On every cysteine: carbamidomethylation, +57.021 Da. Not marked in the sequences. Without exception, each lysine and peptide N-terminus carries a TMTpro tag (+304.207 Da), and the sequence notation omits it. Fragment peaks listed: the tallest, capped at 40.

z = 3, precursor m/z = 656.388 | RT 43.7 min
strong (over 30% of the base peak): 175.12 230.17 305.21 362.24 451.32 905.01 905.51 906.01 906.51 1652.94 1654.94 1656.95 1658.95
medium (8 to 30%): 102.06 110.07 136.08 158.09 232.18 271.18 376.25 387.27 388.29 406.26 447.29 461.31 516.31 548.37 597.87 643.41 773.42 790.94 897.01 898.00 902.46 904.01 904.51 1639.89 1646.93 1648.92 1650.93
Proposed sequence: TLNKEQEEVLR
Probability correct: 99%
Molecular formula: C73[13C]14H149N19[15N]4O27
Theoretical neutral mass: 1966.1344 Da
Backbone bonds with an ion: 6 of 10
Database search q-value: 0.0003
Measured neutral mass: 1966.142 Da
Fragment ions:
175.12 → y1
387.27 → y3
516.31 → y4
773.42 → y6
902.46 → y7
406.26 → b1
597.87 → b5++
790.94 → b8++
158.09 → y1-NH3
271.18 → y2-NH3
102.06 → Imm-E
305.21 → tag ion

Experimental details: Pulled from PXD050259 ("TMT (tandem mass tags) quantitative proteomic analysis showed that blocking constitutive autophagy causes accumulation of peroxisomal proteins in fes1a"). Sample: Arabidopsis thaliana. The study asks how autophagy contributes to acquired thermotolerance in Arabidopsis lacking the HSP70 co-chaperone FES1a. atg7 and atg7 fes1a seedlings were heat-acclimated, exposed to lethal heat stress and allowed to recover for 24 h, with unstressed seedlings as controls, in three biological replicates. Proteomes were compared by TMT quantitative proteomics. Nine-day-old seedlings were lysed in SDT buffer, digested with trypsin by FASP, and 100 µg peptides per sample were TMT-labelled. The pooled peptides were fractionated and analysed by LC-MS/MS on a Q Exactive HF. Experimental condition: material: seedlings; medium: MS solid medium. The protease used was trypsin. MS/MS on Q Exactive HF, fragmentation by HCD.